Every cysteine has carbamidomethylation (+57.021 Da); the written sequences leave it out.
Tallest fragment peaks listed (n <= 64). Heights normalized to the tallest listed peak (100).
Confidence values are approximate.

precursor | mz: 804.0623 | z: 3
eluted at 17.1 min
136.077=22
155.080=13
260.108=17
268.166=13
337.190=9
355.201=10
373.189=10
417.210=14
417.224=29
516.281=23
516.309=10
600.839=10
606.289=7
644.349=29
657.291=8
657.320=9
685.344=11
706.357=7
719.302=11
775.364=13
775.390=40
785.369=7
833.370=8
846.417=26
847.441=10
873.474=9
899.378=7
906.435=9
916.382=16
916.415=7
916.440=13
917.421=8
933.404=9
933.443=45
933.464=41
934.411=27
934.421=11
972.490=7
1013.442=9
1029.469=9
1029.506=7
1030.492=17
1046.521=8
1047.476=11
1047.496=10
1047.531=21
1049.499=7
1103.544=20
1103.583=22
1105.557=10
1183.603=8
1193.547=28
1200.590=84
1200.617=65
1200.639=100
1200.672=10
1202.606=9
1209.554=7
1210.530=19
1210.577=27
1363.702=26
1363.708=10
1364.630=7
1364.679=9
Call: MQITMNNTLYPGLSAMQVGQGR (confident, 99%)
PTMs: none
Calculated monoisotopic mass: 2409.1603 Da
Mass error: +2.0 ppm
Matched intensity: 49%
Bond coverage: 14 of 21
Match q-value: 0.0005
Residues whose order the peaks leave open: M1-Q2, T4-N7, G19-R22
Explained peaks: y4 (417.224), y5 (516.281), y6 (644.349), y7 (775.390), y8 (846.417), y9 (933.464), y10 (1046.521), y11 (1103.544), y12 (1200.617), y13 (1363.702), b2 (260.108), b3 (373.189), b7 (833.370), b8 (934.411), b9 (1047.496), b10 (1210.577), b12 (1364.630), y9-NH3 (916.440), y10-NH3 (1029.506), y12-NH3 (1183.603), b8-H2O (916.415), b9-H2O (1029.469), b10-NH3 (1193.547), internal-PG (155.080), internal-PGL (268.166), internal-PGLS (355.201), Imm-Y (136.077), b8-H2O isotope (917.421)

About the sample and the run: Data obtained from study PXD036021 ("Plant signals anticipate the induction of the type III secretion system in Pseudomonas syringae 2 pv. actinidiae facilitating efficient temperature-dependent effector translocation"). The sample was sourced from Pseudomonas syringae. Proteins were digested with trypsin. The experiment used TripleTOF 5600 as its mass spectrometer.